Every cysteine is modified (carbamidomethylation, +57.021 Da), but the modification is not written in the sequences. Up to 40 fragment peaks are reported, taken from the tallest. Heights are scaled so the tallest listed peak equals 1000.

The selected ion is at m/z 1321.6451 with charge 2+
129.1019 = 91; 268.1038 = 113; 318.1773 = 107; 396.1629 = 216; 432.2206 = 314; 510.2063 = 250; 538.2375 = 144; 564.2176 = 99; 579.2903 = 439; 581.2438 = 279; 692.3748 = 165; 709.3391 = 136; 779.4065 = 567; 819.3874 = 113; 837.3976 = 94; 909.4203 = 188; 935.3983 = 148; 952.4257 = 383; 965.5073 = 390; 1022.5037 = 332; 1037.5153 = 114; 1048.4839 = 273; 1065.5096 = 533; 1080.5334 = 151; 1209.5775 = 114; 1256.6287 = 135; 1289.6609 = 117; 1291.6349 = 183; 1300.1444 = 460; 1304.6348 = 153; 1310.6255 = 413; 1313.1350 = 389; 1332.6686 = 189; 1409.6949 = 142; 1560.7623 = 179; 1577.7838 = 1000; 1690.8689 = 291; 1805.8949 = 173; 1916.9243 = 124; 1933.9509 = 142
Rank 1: (+42.01)-SHQ(+0.98)NAKQDLPAVTEDSVSLFNGNK, probability 60%; else (+42.01)-SHQN(+0.98)AKQDLPAVTEDSVSLFNGNK, probability 35%
Precursor neutral mass: 2641.276 Da
Annotated peaks, taking the likeliest candidate: 129.1019: y1-18; 318.1773: y3; 432.2206: y4; 579.2903: y5; 692.3748: y6; 779.4065: y7; 965.5073: y9; 1037.5153: a9; 1065.5096: b9; 1080.5334: y10; 1209.5775: y11; 1310.6255: y12; 1313.1350: p-17^2; 1332.6686: b12; 1409.6949: y13; 1560.7623: y15-17; 1577.7838: y15; 1690.8689: y16; 1805.8949: y17; 1916.9243: y18-17; 1933.9509: y18

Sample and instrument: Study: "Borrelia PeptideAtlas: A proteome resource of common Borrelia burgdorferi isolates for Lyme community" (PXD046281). The sample derives from Borreliella burgdorferi.